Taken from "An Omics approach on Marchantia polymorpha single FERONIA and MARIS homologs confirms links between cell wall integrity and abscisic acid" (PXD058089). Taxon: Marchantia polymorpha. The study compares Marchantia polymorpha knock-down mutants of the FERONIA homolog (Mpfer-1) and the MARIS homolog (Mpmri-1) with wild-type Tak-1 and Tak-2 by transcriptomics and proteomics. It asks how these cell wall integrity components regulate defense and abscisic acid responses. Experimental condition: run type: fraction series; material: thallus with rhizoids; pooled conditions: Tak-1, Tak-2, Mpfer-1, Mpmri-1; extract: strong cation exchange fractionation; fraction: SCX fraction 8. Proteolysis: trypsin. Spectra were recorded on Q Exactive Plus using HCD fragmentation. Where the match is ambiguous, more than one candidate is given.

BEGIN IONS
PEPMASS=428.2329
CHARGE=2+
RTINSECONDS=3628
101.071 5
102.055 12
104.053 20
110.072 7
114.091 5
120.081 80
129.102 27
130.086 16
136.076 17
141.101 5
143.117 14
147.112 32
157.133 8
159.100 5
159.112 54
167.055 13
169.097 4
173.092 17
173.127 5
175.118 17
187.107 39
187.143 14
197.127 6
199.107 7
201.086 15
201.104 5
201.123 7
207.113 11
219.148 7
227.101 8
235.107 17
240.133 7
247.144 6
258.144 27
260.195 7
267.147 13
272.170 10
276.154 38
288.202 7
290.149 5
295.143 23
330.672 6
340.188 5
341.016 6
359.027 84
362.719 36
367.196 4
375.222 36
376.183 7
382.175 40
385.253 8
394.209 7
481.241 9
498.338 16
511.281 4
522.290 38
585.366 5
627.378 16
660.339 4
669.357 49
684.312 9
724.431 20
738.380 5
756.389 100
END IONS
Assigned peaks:
- y1 +K, 147.112
- y2 +E, 276.154
- y3 +V, 375.222
- y4 +F, 522.290
- y5 +F, 669.357
- y6 +S, 756.389
- b2 +VS, 187.107
- b4 +FF, 481.241
- y1-H2O, 129.102
- y1-NH3, 130.086
- y2-H2O, 258.144
- y6-H2O, 738.380
- b2-H2O, 169.097
- a2, 159.112
- int(SF-CO), 207.113
- int(FV-CO), 219.148
- int(SF), 235.107
- int(FV), 247.144
- int(FF-CO), 267.147
- int(FF), 295.143
- int(FVE), 376.183
- int(SFF), 382.175
- int(FFV), 394.209
- immonium E, 102.055
- immonium F, 120.081
Likeliest peptide: VSFFVEK
Assignment confidence: very strong, 99%
Modifications: none
Elemental formula: C42H62N8O11
Calculated mass: 854.4538 Da
Explained intensity: 60%
Bonds covered: 6 of 6
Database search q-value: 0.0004
Protein match: sucrose-phosphate phosphatase (AXG93_1865s1050, A0A176WG73)
Protein's organism: Marchantia polymorpha
Measured neutral mass: 854.451 Da